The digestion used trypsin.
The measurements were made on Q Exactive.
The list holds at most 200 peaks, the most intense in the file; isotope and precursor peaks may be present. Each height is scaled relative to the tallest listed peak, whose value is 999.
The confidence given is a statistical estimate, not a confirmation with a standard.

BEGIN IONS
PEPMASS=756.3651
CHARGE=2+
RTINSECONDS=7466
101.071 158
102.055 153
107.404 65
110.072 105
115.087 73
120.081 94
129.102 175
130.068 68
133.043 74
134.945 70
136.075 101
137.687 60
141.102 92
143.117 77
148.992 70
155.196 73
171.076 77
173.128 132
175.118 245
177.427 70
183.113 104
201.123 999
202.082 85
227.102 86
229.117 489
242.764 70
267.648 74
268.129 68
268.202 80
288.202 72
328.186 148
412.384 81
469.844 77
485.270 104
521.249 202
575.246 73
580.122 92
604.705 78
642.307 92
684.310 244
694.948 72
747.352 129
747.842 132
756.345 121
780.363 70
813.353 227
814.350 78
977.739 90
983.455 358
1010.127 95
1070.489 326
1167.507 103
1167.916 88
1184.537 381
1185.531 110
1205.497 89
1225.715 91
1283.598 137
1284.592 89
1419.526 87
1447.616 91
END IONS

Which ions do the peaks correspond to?
175.118 -> y1 +R; 521.249 -> y4 +SMQ; 684.310 -> y5 +Y; 813.353 -> y6 +E; 983.455 -> y8 +GL; 1070.489 -> y9 +S; 1184.537 -> y10 +N; 1283.598 -> y11 +V; 642.307 -> y11^2+; 229.117 -> b2 +DI; 328.186 -> b3 +V; 1167.507 -> y10-17; 201.123 -> a2; 747.352 -> precursor-18^2+; 747.842 -> precursor-17^2+; 202.082 -> internal NS; 101.071 -> Q immonium; 102.055 -> E immonium; 136.075 -> Y immonium; 814.350 -> y6 13C; 1185.531 -> y10 13C; 1284.592 -> y11 13C

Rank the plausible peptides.
DIVNSGLEYSMQR
Probability correct: 0.99

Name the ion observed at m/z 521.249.
Ion: y4. m/z: 521.249. Corresponds to the last 4 residues (SMQR), charge 1+.

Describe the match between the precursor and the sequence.
The error is +4.7 ppm, given a calculated m/z of 756.3616.